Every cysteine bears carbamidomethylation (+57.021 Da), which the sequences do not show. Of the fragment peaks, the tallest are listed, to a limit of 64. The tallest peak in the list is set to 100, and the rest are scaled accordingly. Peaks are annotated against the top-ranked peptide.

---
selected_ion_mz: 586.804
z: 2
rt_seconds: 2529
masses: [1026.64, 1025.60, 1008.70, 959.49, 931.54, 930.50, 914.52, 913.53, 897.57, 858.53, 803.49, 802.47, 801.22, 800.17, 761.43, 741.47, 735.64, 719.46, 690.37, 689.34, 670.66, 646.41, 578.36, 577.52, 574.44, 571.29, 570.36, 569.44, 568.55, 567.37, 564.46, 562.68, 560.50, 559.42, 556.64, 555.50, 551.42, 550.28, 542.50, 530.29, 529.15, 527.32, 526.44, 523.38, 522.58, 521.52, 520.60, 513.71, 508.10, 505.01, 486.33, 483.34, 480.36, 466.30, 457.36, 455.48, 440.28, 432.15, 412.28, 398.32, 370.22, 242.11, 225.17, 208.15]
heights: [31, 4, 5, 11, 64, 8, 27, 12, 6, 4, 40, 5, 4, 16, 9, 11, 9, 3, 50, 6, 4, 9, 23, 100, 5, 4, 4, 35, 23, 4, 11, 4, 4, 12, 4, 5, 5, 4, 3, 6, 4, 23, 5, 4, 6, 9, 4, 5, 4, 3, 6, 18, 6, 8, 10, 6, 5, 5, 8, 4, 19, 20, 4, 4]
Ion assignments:
225.17,b2-NH3
242.11,b2
370.22,b3
412.28,y3
457.36,y7-H2O^2+
483.34,b4
521.52,y8-H2O^2+
527.32,y4
530.29,y8^2+
577.52,parent-H2O^2+
646.41,b5
690.37,y5
761.43,b6
803.49,y6
897.57,b7
913.53,y7-H2O
914.52,y7-NH3
931.54,y7
1026.64,b8
Potential peptides:
1. LQQLYDK(+8.01)EQ	99%
Elemental formula: C45[13C]6H81N11[15N]2O18; Share of listed intensity explained: 59%; Bond coverage: 8 of 8; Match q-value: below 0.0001; Taxon: Staphylococcus aureus; Precursor neutral mass: 1171.593 Da; Order not fixed by the main ion series: none

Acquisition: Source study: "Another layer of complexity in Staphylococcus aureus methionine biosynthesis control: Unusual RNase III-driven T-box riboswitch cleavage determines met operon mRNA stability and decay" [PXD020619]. Sample origin: Staphylococcus aureus subsp. aureus str. Newman. Digestion enzyme: trypsin. Fragmentation: CID. MS2 resolution: low (0.5 m/z tolerance).